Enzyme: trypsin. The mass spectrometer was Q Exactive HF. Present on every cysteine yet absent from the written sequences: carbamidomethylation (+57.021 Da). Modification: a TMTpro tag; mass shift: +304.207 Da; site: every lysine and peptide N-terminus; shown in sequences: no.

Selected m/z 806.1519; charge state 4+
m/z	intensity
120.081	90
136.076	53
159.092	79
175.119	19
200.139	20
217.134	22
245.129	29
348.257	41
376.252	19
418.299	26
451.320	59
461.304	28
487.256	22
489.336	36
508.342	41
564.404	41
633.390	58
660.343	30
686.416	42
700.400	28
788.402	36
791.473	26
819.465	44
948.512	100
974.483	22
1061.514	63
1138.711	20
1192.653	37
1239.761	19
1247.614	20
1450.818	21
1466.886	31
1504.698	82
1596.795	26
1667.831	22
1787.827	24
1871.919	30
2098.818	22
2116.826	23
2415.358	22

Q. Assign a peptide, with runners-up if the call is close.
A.
1) ALSGWEPFIEPWPCSVSWQQQAASR: 99%

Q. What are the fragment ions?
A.
- immonium F, 120.081
- immonium W, 159.092
- y(1), 175.119
- PF-CO internal, 217.134
- PF internal, 245.129
- a(1), 348.257
- b(1), 376.252
- EPFI internal, 487.256
- b(2), 489.336
- b(4), 633.390
- y(6), 660.343
- y(7), 788.402
- a(5), 791.473
- b(5), 819.465
- b(6), 948.512
- y(8), 974.483
- y(9), 1061.514
- y(11), 1247.614
- y(13), 1504.698
- y(15), 1787.827

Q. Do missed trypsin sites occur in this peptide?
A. No, none.

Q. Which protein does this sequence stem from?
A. Vacuolar protein sorting 13 homolog D (Vps13d, A0A8I6GHP9), residues 2761 to 2785 (shared; other genes: 1).